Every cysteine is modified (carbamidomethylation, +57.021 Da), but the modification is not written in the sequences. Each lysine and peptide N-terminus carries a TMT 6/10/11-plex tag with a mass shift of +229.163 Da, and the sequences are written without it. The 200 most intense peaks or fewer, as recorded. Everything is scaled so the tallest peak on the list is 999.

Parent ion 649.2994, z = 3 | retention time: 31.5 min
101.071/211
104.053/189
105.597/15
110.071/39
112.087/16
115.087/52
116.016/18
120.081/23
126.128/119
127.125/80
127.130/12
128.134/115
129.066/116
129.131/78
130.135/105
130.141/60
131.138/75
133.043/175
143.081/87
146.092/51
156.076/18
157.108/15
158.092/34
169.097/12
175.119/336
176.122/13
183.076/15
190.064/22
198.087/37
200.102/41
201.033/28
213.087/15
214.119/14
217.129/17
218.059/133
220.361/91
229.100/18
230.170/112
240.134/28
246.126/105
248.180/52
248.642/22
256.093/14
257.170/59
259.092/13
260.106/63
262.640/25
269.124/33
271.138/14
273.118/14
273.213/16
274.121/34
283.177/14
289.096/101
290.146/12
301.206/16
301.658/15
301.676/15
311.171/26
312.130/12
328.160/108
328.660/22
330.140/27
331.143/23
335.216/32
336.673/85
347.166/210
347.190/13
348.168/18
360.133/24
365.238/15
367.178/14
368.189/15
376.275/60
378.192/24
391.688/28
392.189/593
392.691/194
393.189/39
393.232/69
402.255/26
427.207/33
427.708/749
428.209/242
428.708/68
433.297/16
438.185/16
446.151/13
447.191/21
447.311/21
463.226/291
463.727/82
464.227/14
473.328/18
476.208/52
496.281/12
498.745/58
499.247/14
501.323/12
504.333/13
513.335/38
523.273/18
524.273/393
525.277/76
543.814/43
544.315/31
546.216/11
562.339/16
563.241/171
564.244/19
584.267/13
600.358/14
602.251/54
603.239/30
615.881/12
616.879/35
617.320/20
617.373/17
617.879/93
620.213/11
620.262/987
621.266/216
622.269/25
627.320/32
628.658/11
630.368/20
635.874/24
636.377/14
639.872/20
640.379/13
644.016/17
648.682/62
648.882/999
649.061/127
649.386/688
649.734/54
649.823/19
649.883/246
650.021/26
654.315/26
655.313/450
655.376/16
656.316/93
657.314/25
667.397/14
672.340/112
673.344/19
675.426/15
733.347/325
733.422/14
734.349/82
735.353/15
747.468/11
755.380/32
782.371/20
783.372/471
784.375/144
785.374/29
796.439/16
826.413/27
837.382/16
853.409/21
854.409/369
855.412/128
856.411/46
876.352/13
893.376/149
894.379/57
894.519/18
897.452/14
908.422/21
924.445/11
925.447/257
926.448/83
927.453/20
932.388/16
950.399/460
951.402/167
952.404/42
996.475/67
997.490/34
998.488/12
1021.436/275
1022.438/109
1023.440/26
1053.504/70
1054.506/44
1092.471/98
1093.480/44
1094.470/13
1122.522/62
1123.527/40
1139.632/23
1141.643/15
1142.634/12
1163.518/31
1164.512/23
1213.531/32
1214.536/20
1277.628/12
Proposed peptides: {"YMMQAAAGCIGSEGDR": "very high"}
Modified residues: only the fixed ones
Elemental formula: C76[13C]4H129N22[15N]O27S3
Theoretical neutral mass: 1944.8695 Da
Backbone bonds with an ion: 15 of 15
Observed mass: 1944.876 Da
Fragment assignments: 175.119 -> y1, 290.146 -> y2, 347.166 -> y3, 476.208 -> y4, 563.241 -> y5, 620.262 -> y6, 733.347 -> y7, 367.178 -> y7 2+, 893.376 -> y8, 447.191 -> y8 2+, 950.399 -> y9, 1021.436 -> y10, 1092.471 -> y11, 1163.518 -> y12, 393.232 -> b1, 524.273 -> b2, 655.313 -> b3, 783.372 -> b4, 854.409 -> b5, 925.447 -> b6, 996.475 -> b7, 1053.504 -> b8, 1213.531 -> b9, 157.108 -> y1-H2O, 158.092 -> y1-NH3, 273.118 -> y2-NH3, 330.140 -> y3-NH3, 546.216 -> y5-NH3, 602.251 -> y6-H2O, 603.239 -> y6-NH3, 876.352 -> y8-NH3, 438.185 -> y8-H2O 2+, 932.388 -> y9-H2O, 837.382 -> b5-NH3, 908.422 -> b6-NH3, 365.238 -> a1, 496.281 -> a2, 627.320 -> a3, 755.380 -> a4, 826.413 -> a5, 897.452 -> a6, 115.087 -> int AA-CO, 129.066 -> int AG, 143.081 -> int AA, 190.064 -> int GC-CO, 200.102 -> int QA, 214.119 -> int AAA, 218.059 -> int GC, 246.126 -> int CI-CO, 260.106 -> int MQ, 271.138 -> int QAA, 274.121 -> int CI, 289.096 -> int AGC, 331.143 -> int MQA, 360.133 -> int AAGC, 101.071 -> immonium Q, 104.053 -> immonium M, 112.087 -> immonium R-NH3, 133.043 -> immonium C(cam), 230.170 -> intact tag, 126.128 -> reporter, 127.125 -> reporter, 127.130 -> reporter, 128.134 -> reporter, 129.131 -> reporter, 130.135 -> reporter, 130.141 -> reporter, 131.138 -> reporter, 176.122 -> y1 isotope, 348.168 -> y3 isotope, 525.277 -> b2 isotope, 564.244 -> y5 isotope, 621.266 -> y6 isotope, 622.269 -> y6 2nd isotope, 656.316 -> b3 isotope, 657.314 -> b3 2nd isotope, 734.349 -> y7 isotope, 735.353 -> y7 2nd isotope, 784.375 -> b4 isotope, 785.374 -> b4 2nd isotope, 855.412 -> b5 isotope, 856.411 -> b5 2nd isotope, 894.379 -> y8 isotope, 926.448 -> b6 isotope, 927.453 -> b6 2nd isotope, 951.402 -> y9 isotope, 952.404 -> y9 2nd isotope, 1022.438 -> y10 isotope, 1023.440 -> y10 2nd isotope, 1054.506 -> b8 isotope, 1093.480 -> y11 isotope, 1164.512 -> y12 isotope, 1214.536 -> b9 isotope
Probable second peptide in the scan: ATVEYAGK [z=2] - 376.275 -> y1, 402.255 -> b2, 433.297 -> y2, 501.323 -> b3, 504.333 -> y3, 630.368 -> b4, 667.397 -> y4, 796.439 -> y5

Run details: Origin (species): Oceanidesulfovibrio marinus. A sulfate-reducing bacterium isolated from deep-sea cold seep sediment was grown in sulfate-reducing medium with different added sulfur sources (sulfate, thiosulfate, sulfite, sulfide) or incubated in situ at a cold seep versus the laboratory, and its proteome was compared by TMT-labelled quantitative proteomics. The runs are high-pH reverse-phase fractions of a pooled TMT-labelled peptide mixture. The sample: run type: fraction series; strain: CS1; material: cells. Cleavage enzyme: trypsin. MS/MS on Q Exactive Plus, fragmentation by HCD.